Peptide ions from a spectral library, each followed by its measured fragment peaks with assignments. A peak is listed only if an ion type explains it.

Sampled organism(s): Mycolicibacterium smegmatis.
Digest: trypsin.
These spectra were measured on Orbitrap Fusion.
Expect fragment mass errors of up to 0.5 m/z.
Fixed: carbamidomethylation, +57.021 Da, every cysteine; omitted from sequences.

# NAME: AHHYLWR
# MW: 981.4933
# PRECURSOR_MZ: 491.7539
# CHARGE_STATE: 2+
#mz	rel. int.	Ion
136.06	274	imm Y
158.04	103	y(1)-NH3
159.04	127	imm W
175.10	392	y(1)
181.07	352	a(2)
209.11	867	b(2)
328.16	245	b(3)-H2O
344.19	146	y(2)-NH3
346.20	94	b(3)
361.24	74	y(2)
387.75	348	y(5)++
456.16	195	y(6)++ or y(3)-H2O
474.23	536	y(3)
475.37	71	y(3) isotope
620.40	43	y(4)-NH3
637.38	608	y(4)
638.37	159	y(4) isotope
757.39	99	y(5)-NH3
774.42	999	y(5)
775.43	297	y(5) isotope
END
Probability: 99%